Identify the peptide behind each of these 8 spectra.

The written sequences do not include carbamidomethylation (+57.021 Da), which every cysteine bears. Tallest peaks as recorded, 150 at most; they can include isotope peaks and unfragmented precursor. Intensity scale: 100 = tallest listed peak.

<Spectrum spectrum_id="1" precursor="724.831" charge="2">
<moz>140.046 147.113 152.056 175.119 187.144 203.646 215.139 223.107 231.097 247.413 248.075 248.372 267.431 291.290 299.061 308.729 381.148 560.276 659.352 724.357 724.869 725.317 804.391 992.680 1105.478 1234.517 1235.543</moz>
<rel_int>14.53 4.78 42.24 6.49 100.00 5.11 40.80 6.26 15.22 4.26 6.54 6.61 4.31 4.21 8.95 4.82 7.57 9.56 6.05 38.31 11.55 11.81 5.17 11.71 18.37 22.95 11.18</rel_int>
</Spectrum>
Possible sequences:
1) TLEDGEQDEWVK: probable
Molecular formula: C62H93N15O25; Theoretical neutral mass: 1447.6467 Da; Backbone bonds with an ion: 4 of 11; Source protein: Protein strawberry notch homolog (let-765, O01737)
Identified fragments:
- y1, 147.113
- a2, 187.144
- b2, 215.139
- y6, 804.391
- y9, 1105.478
- y10, 1234.517

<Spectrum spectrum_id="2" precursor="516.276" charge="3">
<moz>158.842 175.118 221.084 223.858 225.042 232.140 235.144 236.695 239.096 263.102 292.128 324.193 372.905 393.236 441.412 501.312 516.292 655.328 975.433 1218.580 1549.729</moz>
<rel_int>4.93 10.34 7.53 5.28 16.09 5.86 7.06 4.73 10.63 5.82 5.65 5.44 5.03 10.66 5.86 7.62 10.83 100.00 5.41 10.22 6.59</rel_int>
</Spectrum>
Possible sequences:
1) RVHFDIEQFLSR: probable
Molecular formula: C70H107N21O19; Theoretical neutral mass: 1545.8052 Da; Backbone bonds with an ion: 3 of 11; Source protein: Fcf2 domain-containing protein (C18D11.3, Q9XTZ3)
Identified fragments:
- y1, 175.118
- int. FD, 263.102
- b3, 393.236
- b5, 655.328

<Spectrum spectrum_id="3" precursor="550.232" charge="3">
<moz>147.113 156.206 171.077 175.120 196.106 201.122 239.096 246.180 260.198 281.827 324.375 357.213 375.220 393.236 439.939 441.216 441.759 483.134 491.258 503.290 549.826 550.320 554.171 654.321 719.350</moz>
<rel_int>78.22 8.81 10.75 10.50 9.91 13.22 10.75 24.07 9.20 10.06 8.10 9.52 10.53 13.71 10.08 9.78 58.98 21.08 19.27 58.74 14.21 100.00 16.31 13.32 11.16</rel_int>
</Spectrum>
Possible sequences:
1) YSTSDSSDSSENELK: probable
Molecular formula: C65H101N17O33; Theoretical neutral mass: 1647.6748 Da; Backbone bonds with an ion: 4 of 14; Source protein: DUF4362 domain-containing protein (y62h9a.4, Q9XWT4)
Identified fragments:
- y1, 147.113
- y2, 260.198
- y4, 503.290
- y6, 719.350

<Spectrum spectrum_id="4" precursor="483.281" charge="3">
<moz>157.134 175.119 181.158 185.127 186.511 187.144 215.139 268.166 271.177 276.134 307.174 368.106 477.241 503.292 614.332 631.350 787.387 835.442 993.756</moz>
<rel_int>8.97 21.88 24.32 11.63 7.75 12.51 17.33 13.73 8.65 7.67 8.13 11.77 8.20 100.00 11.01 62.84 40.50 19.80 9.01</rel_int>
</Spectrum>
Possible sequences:
1) LATILTGFQSQIR: probable
Molecular formula: C65H110N18O19; Theoretical neutral mass: 1446.8195 Da; Backbone bonds with an ion: 5 of 12; Source protein: Myosin-4 (unc-54, P02566)
Identified fragments:
- a2, 157.134
- y1, 175.119
- b2, 185.127
- int. TI-CO, 187.144
- int. TI, 215.139
- b3-H2O, 268.166
- y2-NH3, 271.177
- int. FQ, 276.134
- y5-H2O++, 307.174
- y4, 503.292
- y5, 631.350
- y7, 835.442

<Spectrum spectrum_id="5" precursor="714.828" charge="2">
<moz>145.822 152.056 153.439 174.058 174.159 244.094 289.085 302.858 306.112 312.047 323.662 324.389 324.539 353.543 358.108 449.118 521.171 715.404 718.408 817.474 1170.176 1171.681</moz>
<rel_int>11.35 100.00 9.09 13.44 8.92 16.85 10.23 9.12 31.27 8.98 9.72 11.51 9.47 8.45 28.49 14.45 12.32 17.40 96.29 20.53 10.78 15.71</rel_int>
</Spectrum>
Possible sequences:
1) (+42.01)-MDCYVGATTGALK: probable
Molecular formula: C60H97N15O21S2; Theoretical neutral mass: 1427.6425 Da; Backbone bonds with an ion: 5 of 12; Source protein: WD repeat-containing protein 74 (CELE_T06E6.1, O45757)
Identified fragments:
- b1, 174.058
- b2, 289.085
- b3, 449.118
- y8, 718.408
- y9, 817.474

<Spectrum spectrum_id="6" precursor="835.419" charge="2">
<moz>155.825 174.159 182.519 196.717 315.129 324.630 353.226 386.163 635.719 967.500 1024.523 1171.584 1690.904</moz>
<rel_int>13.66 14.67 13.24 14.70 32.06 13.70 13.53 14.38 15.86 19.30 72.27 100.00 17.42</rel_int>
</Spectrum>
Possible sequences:
1) QDAALFGPENQNLPR: probable
Molecular formula: C72H112N22O24; Theoretical neutral mass: 1668.8220 Da; Backbone bonds with an ion: 5 of 14; Source protein: Importin N-terminal domain-containing protein (imb-3, Q9N5V3)
Identified fragments:
- b3, 315.129
- b4, 386.163
- y8, 967.500
- y9, 1024.523
- y10, 1171.584

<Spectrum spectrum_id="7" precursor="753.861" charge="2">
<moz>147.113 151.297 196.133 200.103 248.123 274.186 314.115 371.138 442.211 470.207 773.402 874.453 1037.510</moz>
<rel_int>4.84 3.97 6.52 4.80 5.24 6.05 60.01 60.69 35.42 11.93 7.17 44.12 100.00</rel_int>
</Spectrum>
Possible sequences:
1) (-17.03)-QAMGVYTTNFHVR: confident
Molecular formula: C67H99N19O19S; Theoretical neutral mass: 1505.7085 Da; Backbone bonds with an ion: 6 of 12; Source protein: DNA-directed RNA polymerase II subunit RPB2 (rpb-2, Q10578)
Identified fragments:
- y2, 274.186
- b3, 314.115
- b4, 371.138
- a5, 442.211
- b5, 470.207
- y6, 773.402
- y7, 874.453
- y8, 1037.510

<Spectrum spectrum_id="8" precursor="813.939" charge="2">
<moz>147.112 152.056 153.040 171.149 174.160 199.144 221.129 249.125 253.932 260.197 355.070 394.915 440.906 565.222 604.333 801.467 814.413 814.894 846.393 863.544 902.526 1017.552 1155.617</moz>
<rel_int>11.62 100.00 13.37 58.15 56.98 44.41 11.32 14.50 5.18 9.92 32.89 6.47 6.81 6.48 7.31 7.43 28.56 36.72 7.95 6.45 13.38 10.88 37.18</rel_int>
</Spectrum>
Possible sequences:
1) VVFTYDTGSGQVIIK: probable
Molecular formula: C75H119N17O23; Theoretical neutral mass: 1625.8665 Da; Backbone bonds with an ion: 5 of 14
Identified fragments:
- y1, 147.112
- a2, 171.149
- b2, 199.144
- y2, 260.197
- y9, 902.526
- y10, 1017.552

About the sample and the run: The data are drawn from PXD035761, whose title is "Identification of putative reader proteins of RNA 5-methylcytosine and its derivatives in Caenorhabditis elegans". The sample analysed here came from Caenorhabditis elegans. Digest: trypsin. Data acquired on Q Exactive. Fragments with a clear isotope pattern were recalculated as singly charged ions.